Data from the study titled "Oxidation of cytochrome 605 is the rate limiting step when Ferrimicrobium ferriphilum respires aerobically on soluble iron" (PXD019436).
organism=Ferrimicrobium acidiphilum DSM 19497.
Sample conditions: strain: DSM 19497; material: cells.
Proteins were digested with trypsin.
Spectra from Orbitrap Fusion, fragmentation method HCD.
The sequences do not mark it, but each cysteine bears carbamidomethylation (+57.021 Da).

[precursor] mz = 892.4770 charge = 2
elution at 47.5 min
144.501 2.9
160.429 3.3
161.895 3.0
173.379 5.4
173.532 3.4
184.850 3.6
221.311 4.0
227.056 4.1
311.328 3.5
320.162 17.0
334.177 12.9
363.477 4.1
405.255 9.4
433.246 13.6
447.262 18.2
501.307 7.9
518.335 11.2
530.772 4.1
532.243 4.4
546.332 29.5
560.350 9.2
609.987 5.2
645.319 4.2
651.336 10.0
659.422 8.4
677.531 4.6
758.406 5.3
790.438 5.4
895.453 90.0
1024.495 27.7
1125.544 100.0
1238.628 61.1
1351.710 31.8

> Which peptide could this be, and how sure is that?
* VGYLLITQ(deam)PFPTMFR	0.99

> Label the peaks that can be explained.
  651.336 y5
  895.453 y7
  1024.495 y8
  1125.544 y9
  1238.628 y10
  1351.710 y11
  320.162 b3
  433.246 b4
  546.332 b5
  659.422 b6
  518.335 a5
  334.177 int. GYL
  447.262 int. GYLL